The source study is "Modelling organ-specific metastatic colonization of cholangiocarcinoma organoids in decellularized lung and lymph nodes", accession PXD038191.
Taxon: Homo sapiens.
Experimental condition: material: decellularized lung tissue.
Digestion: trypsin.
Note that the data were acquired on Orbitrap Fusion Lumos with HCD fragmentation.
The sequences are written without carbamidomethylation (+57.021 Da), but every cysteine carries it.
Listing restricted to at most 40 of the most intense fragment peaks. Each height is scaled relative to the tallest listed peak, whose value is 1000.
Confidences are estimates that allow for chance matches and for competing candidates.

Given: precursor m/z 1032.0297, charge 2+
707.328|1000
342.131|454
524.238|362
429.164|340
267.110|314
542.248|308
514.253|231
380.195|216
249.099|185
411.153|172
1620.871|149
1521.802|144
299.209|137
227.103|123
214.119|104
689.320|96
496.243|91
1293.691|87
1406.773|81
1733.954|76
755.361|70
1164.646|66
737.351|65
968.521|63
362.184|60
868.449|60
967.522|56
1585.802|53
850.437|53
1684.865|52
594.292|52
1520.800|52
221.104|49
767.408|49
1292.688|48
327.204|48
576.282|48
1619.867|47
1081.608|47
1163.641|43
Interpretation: EHIVDLEM[+15.9949]LTVSSIGTFR (strong, 90%)
Modifications: oxidation on M8; Monoisotopic mass: 2062.0405 Da; Precursor mass error: +2.1 ppm; Intensity explained: 21%; From protein: EGF-containing fibulin-like extracellular matrix protein 1 (EFEMP1, Q12805); Residues: 460-477; Taxon: Homo sapiens; Neutral mass: 2062.045 Da
Peaks accounted for: 267.110 = b2, 380.195 = b3, 249.099 = b2-H2O, 968.521 = y9 isotope, 362.184 = b3-H2O, 967.522 = y9, 594.292 = b5, 1520.800 = y14-CH4SO, 767.408 = y7, 1292.688 = y12-CH4SO, 576.282 = b5-H2O, 1619.867 = y15-CH4SO, 1163.641 = y11-CH4SO